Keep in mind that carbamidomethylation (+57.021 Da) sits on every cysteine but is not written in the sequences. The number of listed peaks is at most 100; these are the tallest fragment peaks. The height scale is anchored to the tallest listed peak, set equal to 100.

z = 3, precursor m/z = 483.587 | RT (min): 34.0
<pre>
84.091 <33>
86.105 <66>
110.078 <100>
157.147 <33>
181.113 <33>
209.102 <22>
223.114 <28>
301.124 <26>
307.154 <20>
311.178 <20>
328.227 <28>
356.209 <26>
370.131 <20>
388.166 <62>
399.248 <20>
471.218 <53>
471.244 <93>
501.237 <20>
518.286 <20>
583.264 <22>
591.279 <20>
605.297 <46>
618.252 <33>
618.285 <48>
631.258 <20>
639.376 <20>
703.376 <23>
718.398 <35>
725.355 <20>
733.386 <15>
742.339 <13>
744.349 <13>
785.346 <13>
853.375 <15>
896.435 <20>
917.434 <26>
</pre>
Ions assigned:
518.286: y4
605.297: y5
718.398: y6
356.209: b4
471.244: b5
618.252: b6
501.237: y4-NH3
301.124: b6-NH3^2+
388.166: int(SYH)
Best hit: RAGADM[Oxidation]IISYHAK, 0.99
Formula: C62H101N19O19S
Source protein: Delta-aminolevulinic acid dehydratase (hemB, P56074)
Species: Helicobacter pylori
Order not shown by the fragments: R1-A4, Y10-K13

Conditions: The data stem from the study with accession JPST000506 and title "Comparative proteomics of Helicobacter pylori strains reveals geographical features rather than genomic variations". Sample details: organism: Helicobacter pylori. Enzyme used for proteolysis: trypsin.